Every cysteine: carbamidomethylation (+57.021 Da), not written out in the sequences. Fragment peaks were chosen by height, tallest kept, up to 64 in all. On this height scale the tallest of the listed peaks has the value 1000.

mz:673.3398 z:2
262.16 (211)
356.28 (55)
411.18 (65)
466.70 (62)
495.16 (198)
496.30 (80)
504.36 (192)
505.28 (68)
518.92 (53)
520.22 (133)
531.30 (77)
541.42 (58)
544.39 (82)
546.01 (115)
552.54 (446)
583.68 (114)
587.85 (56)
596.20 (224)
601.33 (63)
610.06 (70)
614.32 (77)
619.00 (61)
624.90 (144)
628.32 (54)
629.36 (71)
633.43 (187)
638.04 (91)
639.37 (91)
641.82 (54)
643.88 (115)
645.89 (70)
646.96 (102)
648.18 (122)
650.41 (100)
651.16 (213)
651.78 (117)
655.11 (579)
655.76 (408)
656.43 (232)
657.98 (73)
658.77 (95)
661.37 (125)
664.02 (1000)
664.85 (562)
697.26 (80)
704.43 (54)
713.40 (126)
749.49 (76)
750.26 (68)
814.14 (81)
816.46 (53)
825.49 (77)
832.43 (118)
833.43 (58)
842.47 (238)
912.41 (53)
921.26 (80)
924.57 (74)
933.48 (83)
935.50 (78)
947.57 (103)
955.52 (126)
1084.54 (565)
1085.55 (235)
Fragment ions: 262.16 = y2; 504.36 = y4; 505.28 = y4 13C; 552.54 = y9++; 614.32 = a5; 633.43 = y5; 664.02 = precursor-H2O++; 704.43 = y6; 713.40 = b6; 825.49 = b7-NH3; 842.47 = b7; 947.57 = y8; 955.52 = b8; 1084.54 = b9
First choice: LERENAELESR
Estimated confidence: confident, 99%
Could also be: none close
Modified residues: none
Molecular formula: C54H92N18O22
Calculated monoisotopic mass: 1344.6634 Da
Intensity explained: 36%
Precursor neutral mass: 1344.665 Da
Residues the ladder does not order: L1-E2, E4-N5, S10-R11

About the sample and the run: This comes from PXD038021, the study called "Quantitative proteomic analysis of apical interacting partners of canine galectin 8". In terms of species, the sample is from Canis lupus familiaris. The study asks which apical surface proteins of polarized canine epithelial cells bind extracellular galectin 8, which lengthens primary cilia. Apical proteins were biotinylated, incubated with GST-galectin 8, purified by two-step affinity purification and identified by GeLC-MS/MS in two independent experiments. Sample conditions: treatment: GST-galectin 8 pull-down; extract: apical biotinylation and two-step affinity purification. The digest was prepared with trypsin. Mass spectrometer LTQ Orbitrap Elite, fragmentation CID. Expect fragment mass errors of up to 0.5 m/z.